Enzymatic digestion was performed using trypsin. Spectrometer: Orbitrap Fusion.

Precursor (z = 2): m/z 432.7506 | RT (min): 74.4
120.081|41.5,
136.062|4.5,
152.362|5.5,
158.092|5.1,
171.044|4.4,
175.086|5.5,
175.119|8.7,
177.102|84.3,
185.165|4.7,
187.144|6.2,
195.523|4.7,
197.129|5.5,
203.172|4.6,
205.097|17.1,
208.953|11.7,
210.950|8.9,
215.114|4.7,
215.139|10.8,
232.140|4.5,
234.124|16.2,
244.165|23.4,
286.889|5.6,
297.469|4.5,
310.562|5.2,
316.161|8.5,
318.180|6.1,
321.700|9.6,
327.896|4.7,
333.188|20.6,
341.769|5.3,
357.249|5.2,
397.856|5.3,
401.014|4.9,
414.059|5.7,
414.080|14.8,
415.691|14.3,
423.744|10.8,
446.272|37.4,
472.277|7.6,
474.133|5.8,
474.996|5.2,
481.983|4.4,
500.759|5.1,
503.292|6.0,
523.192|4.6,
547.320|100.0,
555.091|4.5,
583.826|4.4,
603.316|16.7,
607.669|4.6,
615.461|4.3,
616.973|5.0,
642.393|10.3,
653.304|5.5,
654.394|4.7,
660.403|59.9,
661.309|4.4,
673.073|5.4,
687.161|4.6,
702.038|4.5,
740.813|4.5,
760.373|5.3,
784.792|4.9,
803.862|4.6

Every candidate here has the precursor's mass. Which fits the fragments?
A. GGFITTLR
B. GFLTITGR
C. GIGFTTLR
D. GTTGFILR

Pick B, GFLTITGR. Matches among the b and y ions: 1 for A, 8 for B, 1 for C and 1 for D.

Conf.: almost certain, 99%
Peak annotations: {"120.08": "imm. F", "158.09": "y1-NH3", "175.12": "y1", "177.10": "a2", "187.14": "int LT-CO", "197.13": "int LT-H2O", "205.10": "b2", "215.11": "y2-NH3", "215.14": "int LT", "232.14": "y2", "316.16": "y3-NH3", "318.18": "b3", "321.70": "y6-H2O++", "333.19": "y3", "423.74": "precursor-H2O++", "446.27": "y4", "547.32": "y5", "642.39": "y6-H2O", "660.40": "y6"}